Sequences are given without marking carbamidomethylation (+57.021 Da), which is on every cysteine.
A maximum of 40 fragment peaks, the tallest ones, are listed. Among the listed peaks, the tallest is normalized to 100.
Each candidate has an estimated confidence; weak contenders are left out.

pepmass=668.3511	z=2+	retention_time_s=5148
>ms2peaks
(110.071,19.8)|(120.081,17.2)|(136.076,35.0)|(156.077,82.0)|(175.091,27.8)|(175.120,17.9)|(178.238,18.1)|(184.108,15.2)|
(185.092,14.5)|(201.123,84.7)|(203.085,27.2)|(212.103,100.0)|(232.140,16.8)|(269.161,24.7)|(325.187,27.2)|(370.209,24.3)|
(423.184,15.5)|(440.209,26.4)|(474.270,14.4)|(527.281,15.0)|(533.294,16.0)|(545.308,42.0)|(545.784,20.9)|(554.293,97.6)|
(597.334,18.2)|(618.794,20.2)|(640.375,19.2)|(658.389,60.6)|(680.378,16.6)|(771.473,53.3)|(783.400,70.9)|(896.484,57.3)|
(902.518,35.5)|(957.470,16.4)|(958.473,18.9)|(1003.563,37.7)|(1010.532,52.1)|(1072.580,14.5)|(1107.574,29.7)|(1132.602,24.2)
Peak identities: y1 at 156.077, y2 at 269.161, y3 at 370.209, y5 at 597.334, y7 at 783.400, y8 at 896.484, y9 at 1010.532, y10 at 1107.574, y10++ at 554.293, y10-NH3++ at 545.784, b4-NH3 at 423.184, a2 at 201.123, PN-CO internal at 184.108, PN internal at 212.103, LPN internal at 325.187, imm. H at 110.071
Candidate peptides:
- DLPNLDANLTLH [0.99]
PTMs: none
Molecular formula: C58H94N16O20
Theoretical neutral mass: 1334.6830 Da
Intensity explained: 55%
Bonds covered: 8 of 11
Protein: SLH domain-containing protein (Moth_2341, Q2RG12)
Organism: Moorella thermoacetica
Measured neutral mass: 1334.688 Da
Residues whose order the peaks leave open: D1-L2, D6-A7, N8-L9

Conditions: Species: Moorella thermoacetica ATCC 39073. Conditions of this sample: strain: ATCC 39073. Peptides were produced with trypsin as the protease. Spectra were acquired by HCD fragmentation; the instrument was Orbitrap Fusion Lumos.